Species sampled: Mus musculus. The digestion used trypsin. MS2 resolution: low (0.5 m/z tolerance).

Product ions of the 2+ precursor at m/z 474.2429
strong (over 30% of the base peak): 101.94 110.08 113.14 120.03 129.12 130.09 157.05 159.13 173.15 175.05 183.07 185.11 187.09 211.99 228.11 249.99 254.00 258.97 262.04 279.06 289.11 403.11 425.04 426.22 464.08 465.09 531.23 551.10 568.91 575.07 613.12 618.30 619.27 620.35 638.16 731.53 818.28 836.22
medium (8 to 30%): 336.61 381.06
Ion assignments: no assignments
Best hit: no confident match
Neutral mass: 946.471 Da